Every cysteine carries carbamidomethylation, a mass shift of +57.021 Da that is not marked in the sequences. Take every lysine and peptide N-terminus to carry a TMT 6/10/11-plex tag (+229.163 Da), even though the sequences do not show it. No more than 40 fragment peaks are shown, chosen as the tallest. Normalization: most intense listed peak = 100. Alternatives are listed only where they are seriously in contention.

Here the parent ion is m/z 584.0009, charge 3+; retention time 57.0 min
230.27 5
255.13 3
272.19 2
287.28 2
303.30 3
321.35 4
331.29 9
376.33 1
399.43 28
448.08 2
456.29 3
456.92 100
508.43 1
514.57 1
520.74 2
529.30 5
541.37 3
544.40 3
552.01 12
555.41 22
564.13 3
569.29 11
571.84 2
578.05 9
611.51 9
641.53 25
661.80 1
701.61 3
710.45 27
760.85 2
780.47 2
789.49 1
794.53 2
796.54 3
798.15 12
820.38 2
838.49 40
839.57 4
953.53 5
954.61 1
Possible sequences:
1) TPTPPDDRPPAK, probability 99%
Mods: only the fixed ones | Calculated monoisotopic mass: 1748.9827 Da | Share of listed intensity explained: 79% | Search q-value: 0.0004 | Protein: ATP-dependent RNA helicase DOB1 (PAPYR_3085, A0ABQ8UNS2) | Location: 78-89 | Observed mass: 1748.981 Da | Residues whose order the peaks leave open: P2-T3, P4-D6, P10-A11
Ion assignments:
y1 +K 376.33
y3 +PA 544.40
y4 +P 641.53
y4²⁺ 321.35
y5²⁺ +R 399.43
y6²⁺ +D 456.92
y9²⁺ +PPD 611.51
y11²⁺ +PT 710.45
b1 +T 331.29
b3 +PT 529.30
b6 +PPD 838.49
b7 +D 953.53
b8²⁺ +R 555.41
y11-H2O²⁺ 701.61
a1 303.30
parent-H2O³⁺ 578.05
b6 M+1 839.57
b7 M+1 954.61

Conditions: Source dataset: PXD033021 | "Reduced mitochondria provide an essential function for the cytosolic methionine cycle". Biological source: Paratrimastix pyriformis. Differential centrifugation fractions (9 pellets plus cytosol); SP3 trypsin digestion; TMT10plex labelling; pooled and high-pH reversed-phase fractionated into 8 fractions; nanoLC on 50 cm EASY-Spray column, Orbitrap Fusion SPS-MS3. Digested with trypsin. Spectra were acquired by CID fragmentation; the instrument was Orbitrap Fusion. MS2 resolution: low (0.5 m/z tolerance).